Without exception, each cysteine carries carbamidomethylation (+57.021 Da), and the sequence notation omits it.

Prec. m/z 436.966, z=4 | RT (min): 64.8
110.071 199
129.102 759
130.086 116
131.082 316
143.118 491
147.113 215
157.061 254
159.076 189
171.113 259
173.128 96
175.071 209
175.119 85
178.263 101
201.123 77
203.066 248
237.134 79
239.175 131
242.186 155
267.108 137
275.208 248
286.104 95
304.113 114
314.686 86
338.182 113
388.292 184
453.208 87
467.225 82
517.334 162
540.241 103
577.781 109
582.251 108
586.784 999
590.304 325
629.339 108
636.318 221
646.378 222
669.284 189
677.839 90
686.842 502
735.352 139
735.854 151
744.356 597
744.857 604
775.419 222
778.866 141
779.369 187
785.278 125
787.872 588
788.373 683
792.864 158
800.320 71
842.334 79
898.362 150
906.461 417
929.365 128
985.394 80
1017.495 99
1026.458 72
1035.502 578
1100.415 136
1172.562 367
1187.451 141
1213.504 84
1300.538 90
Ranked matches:
1. VASDTVHEMEEELKK, probability 99%
Formula: C73H121N19O28S | Bond coverage: 13 of 14 | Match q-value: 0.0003 | From protein: Structural maintenance of chromosomes protein 4 (SMC4, Q12267) | Residues: 867-881 | Stretches of unproven order: V1-A2
Assigned peaks: [(586.784, "y9^2"), (129.102, "y1-18"), (788.373, "y13^2 isotope"), (744.857, "y12^2 isotope"), (744.356, "y12^2"), (787.872, "y13^2"), (1035.502, "y8"), (686.842, "y11^2"), (143.118, "a2"), (906.461, "y7"), (1172.562, "y9"), (131.082, "internal AS-28"), (171.113, "b2"), (203.066, "internal SD"), (275.208, "y2"), (646.378, "y5"), (775.419, "y6"), (636.318, "y10^2"), (147.113, "y1"), (175.071, "internal SD-28"), (110.071, "H immonium"), (159.076, "internal AS"), (779.369, "y13-18^2 isotope"), (388.292, "y3"), (517.334, "y4"), (242.186, "internal LK"), (735.854, "y12-18^2 isotope"), (778.866, "y13-18^2"), (735.352, "y12-18^2"), (267.108, "internal HE"), (130.086, "y1-17"), (304.113, "internal SDT"), (338.182, "internal TVH"), (577.781, "y9-18^2"), (1017.495, "y8-18"), (173.128, "internal TV-28"), (286.104, "internal SDT-18"), (677.839, "y11-18^2"), (453.208, "internal DTVH"), (314.686, "y5-18^2"), (467.225, "internal TVHE"), (237.134, "internal VH"), (201.123, "internal TV")]

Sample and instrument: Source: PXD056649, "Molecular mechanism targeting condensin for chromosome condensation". The material is from Saccharomyces cerevisiae. Experimental condition: material: recombinant full-length Sgo1 with condensin holo-complex; treatment: BS3 crosslinking; extract: gel band, GluC then trypsin digest. The protease here was trypsin. Tandem mass spectra were obtained on Orbitrap Fusion Lumos.